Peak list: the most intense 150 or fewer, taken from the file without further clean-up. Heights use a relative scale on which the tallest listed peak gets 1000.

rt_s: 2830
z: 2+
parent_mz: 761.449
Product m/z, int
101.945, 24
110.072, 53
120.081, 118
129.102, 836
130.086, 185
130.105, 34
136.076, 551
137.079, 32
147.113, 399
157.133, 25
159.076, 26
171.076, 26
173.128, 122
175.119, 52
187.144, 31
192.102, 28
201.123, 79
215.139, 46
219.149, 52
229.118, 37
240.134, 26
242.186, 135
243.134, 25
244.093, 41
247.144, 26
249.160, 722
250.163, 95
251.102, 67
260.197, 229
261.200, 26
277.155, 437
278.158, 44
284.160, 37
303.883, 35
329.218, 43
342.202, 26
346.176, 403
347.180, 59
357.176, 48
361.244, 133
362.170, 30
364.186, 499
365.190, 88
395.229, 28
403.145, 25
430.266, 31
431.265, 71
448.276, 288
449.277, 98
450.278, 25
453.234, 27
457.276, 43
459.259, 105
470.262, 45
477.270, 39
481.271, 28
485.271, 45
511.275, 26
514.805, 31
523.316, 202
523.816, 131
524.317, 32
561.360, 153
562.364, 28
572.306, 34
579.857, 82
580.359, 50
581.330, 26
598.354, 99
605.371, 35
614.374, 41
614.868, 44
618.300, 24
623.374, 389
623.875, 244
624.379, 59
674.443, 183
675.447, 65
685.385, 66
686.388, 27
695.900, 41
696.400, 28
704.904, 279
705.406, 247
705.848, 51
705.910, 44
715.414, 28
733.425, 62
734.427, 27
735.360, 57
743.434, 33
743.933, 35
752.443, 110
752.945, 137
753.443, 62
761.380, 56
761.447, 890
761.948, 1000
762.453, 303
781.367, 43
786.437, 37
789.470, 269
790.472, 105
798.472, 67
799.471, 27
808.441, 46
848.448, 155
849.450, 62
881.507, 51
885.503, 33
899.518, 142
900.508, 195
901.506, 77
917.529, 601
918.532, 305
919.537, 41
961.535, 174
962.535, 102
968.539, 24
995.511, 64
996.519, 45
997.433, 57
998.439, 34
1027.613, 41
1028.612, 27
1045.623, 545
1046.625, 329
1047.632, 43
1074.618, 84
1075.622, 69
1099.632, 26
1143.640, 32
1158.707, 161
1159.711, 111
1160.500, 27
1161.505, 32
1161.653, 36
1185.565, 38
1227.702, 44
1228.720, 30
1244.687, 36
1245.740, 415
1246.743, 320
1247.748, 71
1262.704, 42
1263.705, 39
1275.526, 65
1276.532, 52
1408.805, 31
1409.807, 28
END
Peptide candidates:
1. LYSLKQDLLSTLK, probability 99%
Elemental formula: C70H120N16O21
Bonds covered: 12 of 12
Protein match: Dystrophin (DMD, P11532)
Position in protein: 620-632
Organism: Homo sapiens
Observed mass: 1520.883 Da
Residues the ladder does not order: none
Identified fragments: 129.102 (y1-H2O) | 130.086 (y1-NH3) | 130.105 (y1-H2O M+1) | 136.076 (Y immonium) | 137.079 (Y immonium M+1) | 147.113 (y1) | 173.128 (int(SL-CO)) | 187.144 (int(TL-CO)) | 201.123 (int(SL)) | 215.139 (int(TL)) | 229.118 (int(DL)) | 242.186 (y2-H2O) | 244.093 (int(QD)) | 249.160 (a2) | 250.163 (a2 M+1) | 251.102 (int(YS)) | 260.197 (y2) | 261.200 (y2 M+1) | 277.155 (b2) | 278.158 (b2 M+1) | 329.218 (int(SLK)) | 342.202 (int(DLL)) | 346.176 (b3-H2O) | 347.180 (b3-H2O M+1) | 357.176 (int(QDL)) | 361.244 (y3) | 364.186 (b3) | 365.190 (b3 M+1) | 430.266 (y4-H2O) | 448.276 (y4) | 449.277 (a4) | 450.278 (a4 M+1) | 457.276 (int(SLKQ)) | 459.259 (b4-H2O) | 470.262 (int(QDLL)) | 477.270 (b4) | 481.271 (b8++) | 485.271 (int(LKQD)) | 514.805 (y9-NH3++) | 523.316 (y9++) | 523.816 (y9++ M+1) | 524.317 (y9++ M+2) | 561.360 (y5) | 562.364 (y5 M+1) | 579.857 (y10++) | 580.359 (y10++ M+1) | 581.330 (b10++) | 605.371 (b5) | 614.374 (y11-H2O++) | 623.374 (y11++) | 623.875 (y11++ M+1) | 624.379 (y11++ M+2) | 674.443 (y6) | 675.447 (y6 M+1) | 695.900 (y12-H2O++) | 696.400 (y12-H2O++ M+1) | 704.904 (y12++) | 705.406 (y12++ M+1) | 705.910 (y12++ M+2) | 715.414 (b6-H2O) | 733.425 (b6) | 734.427 (b6 M+1) | 752.443 (parent-H2O++) | 752.945 (parent-H2O++ M+1) | 753.443 (parent-H2O++ M+2) | 761.447 (parent++) | 761.948 (parent++ M+1) | 762.453 (parent++ M+2) | 789.470 (y7) | 790.472 (y7 M+1) | 848.448 (b7) | 849.450 (b7 M+1) | 899.518 (y8-H2O) | 900.508 (y8-NH3) | 901.506 (y8-NH3 M+1) | 917.529 (y8) | 918.532 (y8 M+1) | 919.537 (y8 M+2) | 961.535 (b8) | 962.535 (b8 M+1) | 1027.613 (y9-H2O) | 1028.612 (y9-H2O M+1) | 1045.623 (y9) | 1046.625 (a9) | 1047.632 (a9 M+1) | 1074.618 (b9) | 1075.622 (b9 M+1) | 1143.640 (b10-H2O) | 1158.707 (y10) | 1159.711 (y10 M+1) | 1161.653 (b10) | 1244.687 (b11-H2O) | 1245.740 (y11) | 1246.743 (y11 M+1) | 1247.748 (y11 M+2) | 1262.704 (b11) | 1263.705 (b11 M+1) | 1408.805 (y12) | 1409.807 (y12 M+1)

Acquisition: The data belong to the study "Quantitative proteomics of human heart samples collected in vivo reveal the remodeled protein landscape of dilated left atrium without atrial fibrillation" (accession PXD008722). The origin of the sample is Homo sapiens. Sample details: material: right atrium biopsy; clinical group: mitral valve regurgitation; fraction: 6. Peptides were produced with trypsin as the protease. Fragmentation was carried out by HCD, with Q Exactive as the instrument.